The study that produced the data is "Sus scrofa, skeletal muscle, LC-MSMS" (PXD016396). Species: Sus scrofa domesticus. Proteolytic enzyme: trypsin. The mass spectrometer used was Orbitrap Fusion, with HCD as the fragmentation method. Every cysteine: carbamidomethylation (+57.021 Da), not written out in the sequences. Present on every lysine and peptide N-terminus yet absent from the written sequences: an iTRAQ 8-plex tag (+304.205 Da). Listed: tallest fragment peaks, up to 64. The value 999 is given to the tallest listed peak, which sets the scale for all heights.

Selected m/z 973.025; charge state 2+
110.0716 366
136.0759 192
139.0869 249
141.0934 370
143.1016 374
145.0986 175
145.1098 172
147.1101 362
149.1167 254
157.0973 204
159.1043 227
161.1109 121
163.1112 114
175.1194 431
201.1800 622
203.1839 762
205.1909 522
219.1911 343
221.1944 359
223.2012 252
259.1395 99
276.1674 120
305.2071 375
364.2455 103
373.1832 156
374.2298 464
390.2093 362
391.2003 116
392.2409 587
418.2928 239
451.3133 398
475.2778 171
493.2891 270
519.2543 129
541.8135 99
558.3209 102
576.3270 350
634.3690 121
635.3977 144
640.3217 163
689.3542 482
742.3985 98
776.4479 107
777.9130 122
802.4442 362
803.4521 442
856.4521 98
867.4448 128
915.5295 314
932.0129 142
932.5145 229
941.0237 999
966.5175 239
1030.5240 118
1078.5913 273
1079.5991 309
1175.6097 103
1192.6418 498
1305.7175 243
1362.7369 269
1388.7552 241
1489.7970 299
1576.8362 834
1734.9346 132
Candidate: STM[Oxidation]INYLLGLENTR
Assignment confidence: 0.99
Close rivals: none close
Molecular formula: C77[13C]7H141N22[15N]O27S
Theoretical neutral mass: 1944.0293 Da
Matched intensity: 43%
Cleavages seen: 12 of 13
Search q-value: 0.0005
Order not fixed by the main ion series: G9-L10
Interpreted peaks: 175.1194 [y(1)], 276.1674 [y(2)], 390.2093 [y(3)], 519.2543 [y(4)], 689.3542 [y(6)], 802.4442 [y(7)], 915.5295 [y(8)], 1078.5913 [y(9)], 1192.6418 [y(10)], 1305.7175 [y(11)], 392.2409 [b(1)], 493.2891 [b(2)], 640.3217 [b(3)], 867.4448 [b(5)], 1030.5240 [b(6)], 259.1395 [y(2)-NH3], 373.1832 [y(3)-NH3], 1175.6097 [y(10)-NH3], 1388.7552 [y(12)-CH4SO], 1489.7970 [y(13)-CH4SO], 475.2778 [b(2)-H2O], 576.3270 [b(3)-CH4SO], 966.5175 [b(6)-CH4SO], 1079.5991 [b(7)-CH4SO], 364.2455 [a(1)], 941.0237 [p-CH4SO^2], 391.2003 [internal-INY], 136.0759 [imm(Y)]